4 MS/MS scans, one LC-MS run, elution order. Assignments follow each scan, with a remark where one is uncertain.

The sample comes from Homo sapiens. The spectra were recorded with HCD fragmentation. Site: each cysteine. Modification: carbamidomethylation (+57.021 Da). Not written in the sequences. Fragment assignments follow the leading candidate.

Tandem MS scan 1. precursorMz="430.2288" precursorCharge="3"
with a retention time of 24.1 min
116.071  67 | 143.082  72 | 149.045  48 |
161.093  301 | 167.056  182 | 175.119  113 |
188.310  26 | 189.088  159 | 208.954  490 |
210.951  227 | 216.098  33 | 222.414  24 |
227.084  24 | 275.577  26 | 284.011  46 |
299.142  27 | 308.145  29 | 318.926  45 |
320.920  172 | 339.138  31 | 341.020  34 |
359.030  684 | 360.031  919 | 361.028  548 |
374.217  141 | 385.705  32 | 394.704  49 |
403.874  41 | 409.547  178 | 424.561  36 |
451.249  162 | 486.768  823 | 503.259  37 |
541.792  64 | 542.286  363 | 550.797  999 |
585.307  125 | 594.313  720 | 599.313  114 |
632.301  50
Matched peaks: a2 at 161.093, y1 at 175.119, b2 at 189.088, int. SQ at 216.098, y5-NH3++ at 308.145, y3 at 374.217, y6-H2O++ at 385.705, y6++ at 394.704, y7++ at 451.249, y8++ at 486.768, y4 at 503.259, y9-H2O++ at 541.792, y9-NH3++ at 542.286, y9++ at 550.797, y10-H2O++ at 585.307, y10++ at 594.313, y5 at 632.301
Proposed sequence: TSQALREEAQR
Chance of being right: 99%
Chemical formula: C51H89N19O20
Theoretical neutral mass: 1287.6531 Da
Protein: Centrosomal protein of 85 kDa (CEP85, Q6P2H3)
Position in protein: 610-620
Measured neutral mass: 1287.665 Da

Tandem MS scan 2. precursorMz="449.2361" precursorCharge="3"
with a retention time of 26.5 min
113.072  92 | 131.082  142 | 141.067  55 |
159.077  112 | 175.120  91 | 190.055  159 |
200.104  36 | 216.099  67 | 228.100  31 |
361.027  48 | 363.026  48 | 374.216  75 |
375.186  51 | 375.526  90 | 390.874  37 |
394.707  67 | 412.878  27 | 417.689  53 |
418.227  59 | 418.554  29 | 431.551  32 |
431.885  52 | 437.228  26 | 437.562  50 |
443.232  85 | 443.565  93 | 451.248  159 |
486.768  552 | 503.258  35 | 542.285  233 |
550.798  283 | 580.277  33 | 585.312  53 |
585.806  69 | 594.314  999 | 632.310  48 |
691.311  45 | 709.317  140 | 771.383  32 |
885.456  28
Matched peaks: a2 at 131.082, b2-H2O at 141.067, b2 at 159.077, y1 at 175.120, int. QA at 200.104, int. SQ at 216.099, b3-H2O at 228.100, y3 at 374.216, y6++ at 394.707, precursor-H2O+++ at 443.232, precursor-H2O+++ isotope at 443.565, y7++ at 451.248, y8++ at 486.768, y4 at 503.258, y9-NH3++ at 542.285, y9++ at 550.798, y10-H2O++ at 585.312, y10-NH3++ at 585.806, y10++ at 594.314, y5 at 632.310, y6-NH3 at 771.383
Proposed sequence: GTSQALREEAQR
Chance of being right: 99%
Chemical formula: C53H92N20O21
Theoretical neutral mass: 1344.6746 Da
Protein: Centrosomal protein of 85 kDa (CEP85, Q6P2H3)
Position in protein: 609-620
Measured neutral mass: 1344.686 Da

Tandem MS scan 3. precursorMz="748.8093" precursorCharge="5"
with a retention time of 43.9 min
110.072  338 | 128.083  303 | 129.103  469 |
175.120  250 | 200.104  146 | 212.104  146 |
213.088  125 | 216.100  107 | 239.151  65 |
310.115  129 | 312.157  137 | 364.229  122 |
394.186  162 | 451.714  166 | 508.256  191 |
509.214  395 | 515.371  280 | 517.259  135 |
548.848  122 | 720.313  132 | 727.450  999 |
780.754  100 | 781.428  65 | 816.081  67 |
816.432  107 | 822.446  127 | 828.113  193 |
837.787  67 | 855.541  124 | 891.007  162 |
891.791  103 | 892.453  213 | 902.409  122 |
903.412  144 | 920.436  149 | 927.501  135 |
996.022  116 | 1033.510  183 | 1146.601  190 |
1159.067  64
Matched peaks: imm(H) at 110.072, y1 at 175.120, a2 at 200.104, int. GHD at 310.115, int. PDV at 312.157, y6++ at 364.229, y4 at 515.371, y9++ at 548.848, y6 at 727.450, y20+++ at 780.754, y7 at 855.541, b31+++ at 1146.601
Proposed sequence: [Acetyl]-QGHDPNLSLLLGIHSAQHPETQLDLQKPDVIKR
Chance of being right: 60%
Measured neutral mass: 3739.010 Da

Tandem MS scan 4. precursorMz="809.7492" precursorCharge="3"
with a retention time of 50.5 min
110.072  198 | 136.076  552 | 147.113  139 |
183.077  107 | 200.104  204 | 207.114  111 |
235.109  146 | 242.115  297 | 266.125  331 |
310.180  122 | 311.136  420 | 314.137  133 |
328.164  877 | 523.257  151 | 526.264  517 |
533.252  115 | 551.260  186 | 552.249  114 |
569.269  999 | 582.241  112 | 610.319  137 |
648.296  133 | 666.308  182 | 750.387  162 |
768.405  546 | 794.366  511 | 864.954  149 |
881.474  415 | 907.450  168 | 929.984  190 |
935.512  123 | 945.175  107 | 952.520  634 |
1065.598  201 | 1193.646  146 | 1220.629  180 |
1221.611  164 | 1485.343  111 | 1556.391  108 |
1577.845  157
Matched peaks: imm(H) at 110.072, b2-NH3 at 183.077, b2 at 200.104, int. PGS at 242.115, int. HQ at 266.125, b3-NH3 at 311.136, int. PDT at 314.137, b3 at 328.164, y4 at 526.264, b6-H2O at 551.260, b6-NH3 at 552.249, b6 at 569.269, b7 at 666.308, y6-H2O at 750.387, y7 at 881.474, y17++ at 929.984, y8 at 952.520, y9 at 1065.598, y10 at 1193.646, y14 at 1577.845
Proposed sequence: QAQPGSPPSPDTAQLALELHQEL
Chance of being right: 90%
Chemical formula: C105H167N29O37
Theoretical neutral mass: 2426.2078 Da
Protein: Centrosomal protein of 85 kDa (CEP85, Q6P2H3)
Position in protein: 655-677
Measured neutral mass: 2426.226 Da